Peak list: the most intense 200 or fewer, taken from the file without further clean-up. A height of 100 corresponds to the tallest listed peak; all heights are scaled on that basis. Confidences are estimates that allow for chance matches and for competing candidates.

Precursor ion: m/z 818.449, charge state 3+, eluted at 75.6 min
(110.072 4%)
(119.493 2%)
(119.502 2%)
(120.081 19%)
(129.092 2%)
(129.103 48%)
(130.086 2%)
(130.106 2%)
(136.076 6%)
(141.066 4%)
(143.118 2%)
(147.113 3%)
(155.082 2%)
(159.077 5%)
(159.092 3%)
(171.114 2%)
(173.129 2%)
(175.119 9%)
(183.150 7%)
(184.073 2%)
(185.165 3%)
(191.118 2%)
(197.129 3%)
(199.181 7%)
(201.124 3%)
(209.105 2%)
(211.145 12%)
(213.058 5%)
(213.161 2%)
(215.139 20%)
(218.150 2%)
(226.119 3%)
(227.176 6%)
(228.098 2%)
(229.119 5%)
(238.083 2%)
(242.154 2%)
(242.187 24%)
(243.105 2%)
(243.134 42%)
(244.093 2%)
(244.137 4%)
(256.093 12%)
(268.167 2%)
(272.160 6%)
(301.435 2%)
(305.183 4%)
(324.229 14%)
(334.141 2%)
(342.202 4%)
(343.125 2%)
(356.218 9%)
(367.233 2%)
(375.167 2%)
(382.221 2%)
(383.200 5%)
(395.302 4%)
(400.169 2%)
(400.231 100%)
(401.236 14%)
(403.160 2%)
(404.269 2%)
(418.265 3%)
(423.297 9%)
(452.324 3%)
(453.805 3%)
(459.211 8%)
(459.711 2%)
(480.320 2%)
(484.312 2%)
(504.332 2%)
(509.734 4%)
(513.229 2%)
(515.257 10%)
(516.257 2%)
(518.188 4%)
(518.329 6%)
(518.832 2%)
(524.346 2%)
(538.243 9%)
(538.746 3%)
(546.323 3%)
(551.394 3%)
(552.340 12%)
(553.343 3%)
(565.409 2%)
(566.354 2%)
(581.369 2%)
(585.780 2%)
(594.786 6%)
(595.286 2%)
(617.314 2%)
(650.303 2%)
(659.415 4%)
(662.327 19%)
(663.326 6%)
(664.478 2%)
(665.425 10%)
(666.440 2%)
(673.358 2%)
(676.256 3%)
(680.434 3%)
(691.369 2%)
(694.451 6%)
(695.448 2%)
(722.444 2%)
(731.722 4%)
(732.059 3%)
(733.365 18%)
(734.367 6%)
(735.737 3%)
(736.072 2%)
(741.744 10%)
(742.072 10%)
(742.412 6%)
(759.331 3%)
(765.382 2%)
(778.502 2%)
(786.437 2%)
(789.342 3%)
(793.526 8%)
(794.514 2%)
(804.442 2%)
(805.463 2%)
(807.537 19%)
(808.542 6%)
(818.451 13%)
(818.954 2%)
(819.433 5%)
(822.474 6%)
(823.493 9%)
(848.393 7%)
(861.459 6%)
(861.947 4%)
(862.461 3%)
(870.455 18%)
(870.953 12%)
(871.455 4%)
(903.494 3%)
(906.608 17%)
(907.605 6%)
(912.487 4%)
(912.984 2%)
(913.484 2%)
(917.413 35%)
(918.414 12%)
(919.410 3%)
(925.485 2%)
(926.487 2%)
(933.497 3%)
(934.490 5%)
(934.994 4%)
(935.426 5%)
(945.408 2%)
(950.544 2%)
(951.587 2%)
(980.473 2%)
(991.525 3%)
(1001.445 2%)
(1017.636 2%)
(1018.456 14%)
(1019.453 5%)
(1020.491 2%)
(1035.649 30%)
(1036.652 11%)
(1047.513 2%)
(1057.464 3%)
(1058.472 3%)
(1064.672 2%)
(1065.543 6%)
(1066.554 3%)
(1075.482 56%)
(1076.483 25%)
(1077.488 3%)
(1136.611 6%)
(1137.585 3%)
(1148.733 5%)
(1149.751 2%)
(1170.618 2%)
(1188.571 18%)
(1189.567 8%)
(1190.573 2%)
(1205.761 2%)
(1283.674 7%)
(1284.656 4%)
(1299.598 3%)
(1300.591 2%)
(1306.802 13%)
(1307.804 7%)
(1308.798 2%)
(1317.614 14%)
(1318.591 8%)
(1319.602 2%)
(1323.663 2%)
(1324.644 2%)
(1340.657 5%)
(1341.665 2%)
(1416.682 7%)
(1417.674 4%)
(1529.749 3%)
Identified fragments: 147.11 y1+ +K; 218.15 y2+ +A; 305.18 y3+ +S; 418.27 y4+ +L; 546.32 y5+ +Q; 659.42 y6+ +L; 822.47 y7+ +Y; 950.54 y8+ +Q; 1065.54 y9+ +D; 1136.61 y10+ +A; 1283.67 y11+ +F; 1170.62 y21++; 227.18 b2+ +LL; 691.37 b6+; 804.44 b7+ +I; 861.46 b8+ +G; 129.10 y1-H2O+; 130.09 y1-NH3+; 201.12 y2-NH3+; 805.46 y7-NH3+; 933.50 y8-NH3+; 673.36 b6-H2O+; 786.44 b7-H2O+; 199.18 a2+; 818.45 precursor+++; 120.08 immonium F; 136.08 immonium Y; 130.11 y1-H2O+ iso1; 862.46 b8+ iso1; 1066.55 y9+ iso1
Suggested sequence: LLFDTTIGPLVFADQYLQLSAK
Confidence in the match: fairly high, 90%
Elemental formula: C116H181N25O33
Monoisotopic mass: 2452.3254 Da
Intensity explained: 14%
Cleavages seen: 16 of 21
From protein: Sucrase-isomaltase, intestinal (si, A0AC58HWA7)
Protein positions: 199-220
Organism: Danio rerio
Residues whose order the peaks leave open: F3-T6, P9-V11

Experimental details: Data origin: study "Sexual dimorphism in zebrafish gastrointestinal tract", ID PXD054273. Sample from Danio rerio. The sample: material: gastrointestinal tract. Enzyme used for proteolysis: trypsin. Acquisition: HCD on Q Exactive HF.